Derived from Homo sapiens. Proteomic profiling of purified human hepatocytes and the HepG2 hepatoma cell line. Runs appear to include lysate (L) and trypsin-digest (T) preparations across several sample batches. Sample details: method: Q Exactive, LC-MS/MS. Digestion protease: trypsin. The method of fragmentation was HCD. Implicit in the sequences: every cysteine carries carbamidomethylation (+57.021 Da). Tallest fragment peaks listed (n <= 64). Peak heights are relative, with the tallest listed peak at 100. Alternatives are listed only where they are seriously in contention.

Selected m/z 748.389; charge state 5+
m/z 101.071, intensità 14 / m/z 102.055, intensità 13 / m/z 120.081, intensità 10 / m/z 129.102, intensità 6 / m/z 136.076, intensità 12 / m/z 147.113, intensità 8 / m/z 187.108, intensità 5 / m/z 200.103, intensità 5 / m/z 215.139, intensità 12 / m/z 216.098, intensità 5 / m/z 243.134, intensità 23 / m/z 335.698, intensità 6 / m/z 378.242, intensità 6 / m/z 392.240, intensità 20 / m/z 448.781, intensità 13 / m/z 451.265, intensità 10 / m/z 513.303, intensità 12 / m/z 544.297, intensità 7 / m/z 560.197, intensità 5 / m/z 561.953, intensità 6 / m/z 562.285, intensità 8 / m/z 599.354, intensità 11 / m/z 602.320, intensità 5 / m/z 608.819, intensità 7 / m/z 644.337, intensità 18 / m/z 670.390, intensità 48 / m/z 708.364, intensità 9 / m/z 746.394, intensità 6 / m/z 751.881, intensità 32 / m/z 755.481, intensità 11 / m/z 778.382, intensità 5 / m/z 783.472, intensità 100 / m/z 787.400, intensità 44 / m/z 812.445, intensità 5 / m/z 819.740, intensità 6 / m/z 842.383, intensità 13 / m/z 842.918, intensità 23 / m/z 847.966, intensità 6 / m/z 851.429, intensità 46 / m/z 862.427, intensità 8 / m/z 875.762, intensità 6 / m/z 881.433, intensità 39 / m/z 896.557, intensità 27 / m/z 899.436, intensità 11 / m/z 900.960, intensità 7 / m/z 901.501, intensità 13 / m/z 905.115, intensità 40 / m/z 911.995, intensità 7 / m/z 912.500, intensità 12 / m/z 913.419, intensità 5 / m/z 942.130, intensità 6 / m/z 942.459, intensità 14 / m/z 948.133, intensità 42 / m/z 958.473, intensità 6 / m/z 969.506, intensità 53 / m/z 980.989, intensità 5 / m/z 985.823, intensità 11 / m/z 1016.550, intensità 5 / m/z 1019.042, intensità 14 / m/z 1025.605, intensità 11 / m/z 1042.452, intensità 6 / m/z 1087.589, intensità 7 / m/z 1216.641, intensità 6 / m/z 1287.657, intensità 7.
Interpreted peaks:
101.071  Q immonium
102.055  E immonium
129.102  y1-H2O
147.113  y1
200.103  internal QA
215.139  internal IE-CO
216.098  internal SQ
243.134  internal IE
335.698  b6^2
392.240  b7^2
448.781  b8^2
451.265  y7^2
513.303  b9^2
544.297  y9^2
599.354  b5
608.819  y10^2
644.337  y11^2
670.390  b6
708.364  y12^2
751.881  y13^2
755.481  a7
783.472  b7
787.400  y14^2
812.445  b15^2
819.740  y22^3
842.918  y15-NH3^2
847.966  b16^2
851.429  y15^2
862.427  y23^3
881.433  y24^3
896.557  b8
900.960  y16^2
905.115  y25^3
911.995  b17^2
912.500  b17^2 iso1
948.133  y26^3
958.473  y17^2
969.506  b18^2
985.823  y27^3
1016.550  y8
1019.042  b19^2
1025.605  b9
1087.589  y9
1287.657  y11
Candidate sequences:
* IRSIEALLEAGQARDAQDVQASQAEADQQQTRLK (confident, 99%)
Formula: C154H261N51O57
Monoisotopic mass: 3736.9092 Da
Intensity explained: 84%
From protein: Ribosome-binding protein 1 (RRBP1, Q9P2E9)
Residues: 957-990
Protein's organism: Homo sapiens
Order taken from the database: I1-E5, A13-D15, Q28-L33